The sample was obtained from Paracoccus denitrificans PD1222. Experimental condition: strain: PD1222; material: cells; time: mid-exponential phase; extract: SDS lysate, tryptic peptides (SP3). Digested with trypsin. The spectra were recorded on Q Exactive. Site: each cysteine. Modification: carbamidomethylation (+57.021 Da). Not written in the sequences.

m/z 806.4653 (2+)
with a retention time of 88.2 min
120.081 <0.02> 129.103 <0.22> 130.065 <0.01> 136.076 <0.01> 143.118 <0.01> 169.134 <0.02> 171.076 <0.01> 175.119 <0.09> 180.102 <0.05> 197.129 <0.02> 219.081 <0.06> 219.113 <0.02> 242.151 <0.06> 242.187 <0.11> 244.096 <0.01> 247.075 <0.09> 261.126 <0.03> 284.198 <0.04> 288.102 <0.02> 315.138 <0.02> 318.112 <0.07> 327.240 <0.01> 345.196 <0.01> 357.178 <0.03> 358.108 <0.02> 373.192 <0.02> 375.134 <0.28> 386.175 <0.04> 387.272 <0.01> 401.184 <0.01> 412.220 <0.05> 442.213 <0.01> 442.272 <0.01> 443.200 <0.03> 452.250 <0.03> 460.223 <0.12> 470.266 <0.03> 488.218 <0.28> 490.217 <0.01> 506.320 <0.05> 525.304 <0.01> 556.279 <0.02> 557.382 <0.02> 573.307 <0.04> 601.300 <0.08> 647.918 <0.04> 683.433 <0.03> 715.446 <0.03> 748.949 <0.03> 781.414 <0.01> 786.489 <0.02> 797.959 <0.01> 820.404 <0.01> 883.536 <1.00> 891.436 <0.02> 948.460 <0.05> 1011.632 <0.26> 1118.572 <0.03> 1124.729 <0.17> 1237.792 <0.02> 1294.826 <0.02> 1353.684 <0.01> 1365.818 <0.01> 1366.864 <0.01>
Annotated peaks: y1 +R (175.119), y3 +LV (387.272), y5 +GI (557.382), y7 +SA (715.446), y8 +A (786.489), y9 +P (883.536), y9^2 (442.272), y10 +K (1011.632), y10^2 (506.320), y12 +LL (1237.792), y13 +G (1294.826), y13^2 (647.918), y14^2 +A (683.433), y15^2 +M (748.949), b2 +DM (247.075), b3 +A (318.112), b4 +G (375.134), b5 +L (488.218), b6 +L (601.300), a2 (219.081), a5 (460.223), a6 (573.307), prec-NH3^2 (797.959), internal AGL (242.151), internal LK (242.187), internal GLL (284.198), internal MAGL (373.192)
Candidate peptides:
- DMAGLLKPASAGILVR | 0.99
Mods: none; Chemical formula: C71H126N20O20S; Mass error: -1.1 ppm; Intensity explained: 72%; Bonds covered: 12 of 15; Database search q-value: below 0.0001; Neutral mass: 1610.916 Da; Residues whose order the peaks leave open: S10-A11, G12-I13, L14-V15